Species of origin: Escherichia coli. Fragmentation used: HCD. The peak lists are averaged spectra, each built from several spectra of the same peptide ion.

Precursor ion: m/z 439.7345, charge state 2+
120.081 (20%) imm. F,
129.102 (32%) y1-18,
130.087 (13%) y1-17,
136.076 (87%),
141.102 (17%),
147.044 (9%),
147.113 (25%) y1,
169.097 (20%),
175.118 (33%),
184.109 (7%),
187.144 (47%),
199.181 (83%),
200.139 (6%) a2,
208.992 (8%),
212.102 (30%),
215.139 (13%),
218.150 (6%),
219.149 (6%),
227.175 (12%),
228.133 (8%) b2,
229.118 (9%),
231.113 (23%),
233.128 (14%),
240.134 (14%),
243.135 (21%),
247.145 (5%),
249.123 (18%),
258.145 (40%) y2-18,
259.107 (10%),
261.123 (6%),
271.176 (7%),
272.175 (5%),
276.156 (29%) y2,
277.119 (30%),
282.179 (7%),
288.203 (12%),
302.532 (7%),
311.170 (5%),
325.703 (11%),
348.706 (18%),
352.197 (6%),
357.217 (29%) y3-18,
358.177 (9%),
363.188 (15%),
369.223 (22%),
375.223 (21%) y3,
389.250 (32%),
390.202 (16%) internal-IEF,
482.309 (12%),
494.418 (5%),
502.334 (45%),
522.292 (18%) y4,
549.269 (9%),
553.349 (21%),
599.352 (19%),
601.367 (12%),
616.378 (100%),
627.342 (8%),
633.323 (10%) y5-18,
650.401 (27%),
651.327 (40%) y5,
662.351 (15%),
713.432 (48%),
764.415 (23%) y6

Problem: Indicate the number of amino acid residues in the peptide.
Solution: 7 residues in total.

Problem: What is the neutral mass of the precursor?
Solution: Applying (m/z − 1.00728) × 2 yields 877.454 Da.

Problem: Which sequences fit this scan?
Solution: NIEFVEK, 99%

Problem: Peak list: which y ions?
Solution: y1, y2, y3, y4, y5 and y6.